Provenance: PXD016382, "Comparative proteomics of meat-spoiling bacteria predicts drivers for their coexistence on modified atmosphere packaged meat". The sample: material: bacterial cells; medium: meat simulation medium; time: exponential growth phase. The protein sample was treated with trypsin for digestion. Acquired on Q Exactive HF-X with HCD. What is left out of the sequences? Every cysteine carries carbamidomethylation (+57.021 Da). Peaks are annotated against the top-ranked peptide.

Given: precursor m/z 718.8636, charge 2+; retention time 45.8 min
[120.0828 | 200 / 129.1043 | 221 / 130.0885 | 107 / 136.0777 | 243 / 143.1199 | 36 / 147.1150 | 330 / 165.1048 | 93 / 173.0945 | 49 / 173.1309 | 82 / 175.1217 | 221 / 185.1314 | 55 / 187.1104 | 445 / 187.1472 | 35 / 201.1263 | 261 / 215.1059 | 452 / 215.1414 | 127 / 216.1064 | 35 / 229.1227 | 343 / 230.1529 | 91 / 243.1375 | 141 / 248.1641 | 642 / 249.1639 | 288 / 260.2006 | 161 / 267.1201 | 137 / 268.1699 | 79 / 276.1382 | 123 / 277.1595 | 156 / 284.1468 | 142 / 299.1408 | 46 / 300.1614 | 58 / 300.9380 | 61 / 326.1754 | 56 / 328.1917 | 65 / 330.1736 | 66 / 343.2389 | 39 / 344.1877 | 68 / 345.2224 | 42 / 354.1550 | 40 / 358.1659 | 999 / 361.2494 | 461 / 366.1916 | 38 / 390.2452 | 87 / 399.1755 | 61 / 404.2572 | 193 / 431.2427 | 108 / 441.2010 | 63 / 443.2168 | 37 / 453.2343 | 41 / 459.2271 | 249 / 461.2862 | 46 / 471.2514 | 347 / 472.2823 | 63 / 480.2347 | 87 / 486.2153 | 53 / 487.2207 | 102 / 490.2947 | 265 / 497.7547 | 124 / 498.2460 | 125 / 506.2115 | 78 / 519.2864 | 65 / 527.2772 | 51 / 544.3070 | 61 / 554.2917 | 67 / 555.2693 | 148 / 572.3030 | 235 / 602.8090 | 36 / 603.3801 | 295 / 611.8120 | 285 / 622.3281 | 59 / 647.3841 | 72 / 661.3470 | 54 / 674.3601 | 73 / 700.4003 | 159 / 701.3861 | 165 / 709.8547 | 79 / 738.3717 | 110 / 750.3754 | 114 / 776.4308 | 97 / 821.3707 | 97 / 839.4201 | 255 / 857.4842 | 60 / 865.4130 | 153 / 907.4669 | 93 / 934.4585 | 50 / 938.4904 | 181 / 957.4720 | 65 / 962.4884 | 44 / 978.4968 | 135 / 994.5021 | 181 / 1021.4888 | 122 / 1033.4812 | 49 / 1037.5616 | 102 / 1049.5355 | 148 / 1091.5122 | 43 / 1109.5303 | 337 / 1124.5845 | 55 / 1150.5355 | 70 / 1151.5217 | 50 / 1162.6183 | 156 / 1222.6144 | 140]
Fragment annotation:
* 147.1150 = y1
* 260.2006 = y2
* 404.2572 = y4
* 519.2864 = y5
* 647.3841 = y6
* 776.4308 = y7
* 907.4669 = y8
* 994.5021 = y9
* 497.7547 = y9++
* 1109.5303 = y10
* 555.2693 = y10++
* 1222.6144 = y11
* 611.8120 = y11++
* 661.3470 = y12++
* 215.1059 = b2
* 328.1917 = b3
* 443.2168 = b4
* 129.1043 = y1-H2O
* 130.0885 = y1-NH3
* 1091.5122 = y10-H2O
* 602.8090 = y11-H2O++
* 187.1104 = a2
* 709.8547 = precursor-H2O++
Call: DVIDSMEKDSGIK
P(correct): 99%
Theoretical neutral mass: 1435.6865 Da
Mass error: +18.2 ppm
Intensity explained: 26%
Cleavages seen: 11 of 12
Order not shown by the fragments: S10-G11